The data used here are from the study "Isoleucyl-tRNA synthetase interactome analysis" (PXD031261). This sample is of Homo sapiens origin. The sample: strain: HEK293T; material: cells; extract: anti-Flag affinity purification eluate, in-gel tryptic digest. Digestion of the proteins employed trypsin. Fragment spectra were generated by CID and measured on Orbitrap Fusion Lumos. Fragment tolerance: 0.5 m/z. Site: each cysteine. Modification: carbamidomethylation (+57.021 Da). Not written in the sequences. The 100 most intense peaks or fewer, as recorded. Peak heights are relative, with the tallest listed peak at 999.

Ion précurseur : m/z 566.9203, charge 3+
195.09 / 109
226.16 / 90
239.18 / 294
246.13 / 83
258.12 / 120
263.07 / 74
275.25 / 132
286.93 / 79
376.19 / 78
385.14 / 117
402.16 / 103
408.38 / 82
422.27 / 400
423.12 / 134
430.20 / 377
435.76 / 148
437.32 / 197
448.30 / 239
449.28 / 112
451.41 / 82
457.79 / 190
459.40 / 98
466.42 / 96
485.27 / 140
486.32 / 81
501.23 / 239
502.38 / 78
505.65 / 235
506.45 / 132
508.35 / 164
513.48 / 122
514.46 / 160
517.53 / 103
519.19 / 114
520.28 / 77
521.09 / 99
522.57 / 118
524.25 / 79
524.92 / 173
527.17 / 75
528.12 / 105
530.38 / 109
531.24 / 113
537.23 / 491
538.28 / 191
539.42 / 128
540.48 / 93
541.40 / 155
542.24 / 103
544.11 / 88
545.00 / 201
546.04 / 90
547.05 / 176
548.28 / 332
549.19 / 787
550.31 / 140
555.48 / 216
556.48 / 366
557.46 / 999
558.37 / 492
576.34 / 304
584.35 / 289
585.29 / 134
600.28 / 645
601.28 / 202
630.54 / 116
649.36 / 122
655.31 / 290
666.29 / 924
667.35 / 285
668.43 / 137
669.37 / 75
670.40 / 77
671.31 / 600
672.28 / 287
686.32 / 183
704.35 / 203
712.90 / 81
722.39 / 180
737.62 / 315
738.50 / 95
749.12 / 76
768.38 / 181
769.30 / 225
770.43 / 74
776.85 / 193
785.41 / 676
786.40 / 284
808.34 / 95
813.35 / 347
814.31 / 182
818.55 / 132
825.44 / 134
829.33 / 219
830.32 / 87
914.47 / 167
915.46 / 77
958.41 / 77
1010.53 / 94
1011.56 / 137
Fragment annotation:
y2: 275.25
y3: 422.27
y4: 537.23
y5: 666.29
y6: 813.35
y7: 914.47
y7(2+): 457.79
b2: 239.18
b3: 402.16
b4: 501.23
b5: 600.28
b6: 671.31
b7: 785.41
b9(2+): 517.53
b12(2+): 712.90
b13(2+): 776.85
y2-17: 258.12
y3 iso1: 423.12
b4 iso1: 502.38
y4 iso1: 538.28
b5 iso1: 601.28
y5 iso1: 667.35
b6 iso1: 672.28
b7 iso1: 786.40
y6 iso1: 814.31
y7 iso1: 915.46
Ranking: {"THM(diox)VVANTM(ox)EDFQK": 0.90}
PTMs: dioxidation on M3 and oxidation on M9; Monoisotopic mass: 1697.7389 Da; Share of listed intensity explained: 37%; Bond coverage: 12 of 13; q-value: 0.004; Protein match: Bifunctional glutamate/proline--tRNA ligase (EPRS1, P07814); Residues: 1422-1435; Observed mass: 1697.739 Da; Residues whose order the peaks leave open: T1-H2